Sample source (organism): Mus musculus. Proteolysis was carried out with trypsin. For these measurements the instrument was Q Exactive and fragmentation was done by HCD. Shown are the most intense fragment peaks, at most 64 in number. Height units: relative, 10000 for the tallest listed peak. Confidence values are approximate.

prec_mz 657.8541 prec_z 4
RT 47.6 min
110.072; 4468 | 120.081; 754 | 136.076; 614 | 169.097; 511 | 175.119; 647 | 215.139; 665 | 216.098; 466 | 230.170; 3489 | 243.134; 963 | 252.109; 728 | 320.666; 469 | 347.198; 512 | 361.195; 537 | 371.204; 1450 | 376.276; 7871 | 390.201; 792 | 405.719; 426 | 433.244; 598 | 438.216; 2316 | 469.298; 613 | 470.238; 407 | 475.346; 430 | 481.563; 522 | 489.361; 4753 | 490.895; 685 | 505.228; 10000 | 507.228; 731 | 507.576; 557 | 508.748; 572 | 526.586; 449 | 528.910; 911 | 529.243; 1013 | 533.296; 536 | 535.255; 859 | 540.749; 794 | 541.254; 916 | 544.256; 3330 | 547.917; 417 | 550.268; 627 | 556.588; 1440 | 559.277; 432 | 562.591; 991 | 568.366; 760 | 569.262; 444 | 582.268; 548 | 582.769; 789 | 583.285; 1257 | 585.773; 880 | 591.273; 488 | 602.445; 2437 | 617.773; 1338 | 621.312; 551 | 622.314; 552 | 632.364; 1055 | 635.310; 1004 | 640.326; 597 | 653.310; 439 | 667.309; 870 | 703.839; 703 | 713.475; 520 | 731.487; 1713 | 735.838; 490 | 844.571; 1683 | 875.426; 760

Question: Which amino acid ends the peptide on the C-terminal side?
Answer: Lysine, symbol K.

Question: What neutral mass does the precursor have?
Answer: The value is 2627.387 Da, the product of (m/z − 1.00728) and 4.

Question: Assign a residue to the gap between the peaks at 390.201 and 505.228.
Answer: Difference 115.027, in line with aspartate (D) (residue mass 115.027).

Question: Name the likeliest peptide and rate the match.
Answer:
- (tmt)-C(cam)DVRDPDM(ox)VHNTVLELIK(tmt) 99%

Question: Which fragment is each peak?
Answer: 376.276 = y1, 489.361 = y2, 602.445 = y3, 731.487 = y4, 844.571 = y5, 390.201 = b1, 505.228 = b2, 875.426 = b5, 438.216 = b5++, 544.256 = b7++, 617.773 = b8++, 667.309 = b9++, 735.838 = b10++, 490.895 = b10+++, 528.910 = b11+++, 562.591 = b12+++, 713.475 = y4-H2O, 535.255 = b7-H2O++, 215.139 = internal LE-CO, 216.098 = internal NT, 243.134 = internal LE, 252.109 = internal HN, 371.204 = internal DVR, 110.072 = imm H, 230.170 = intact tag, 529.243 = b11+++ isotope

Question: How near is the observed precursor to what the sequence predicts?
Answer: The calculated value is m/z 657.8527, and the resulting error is +2.1 ppm.

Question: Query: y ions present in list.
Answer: y1, y2, y3, y4 and y5.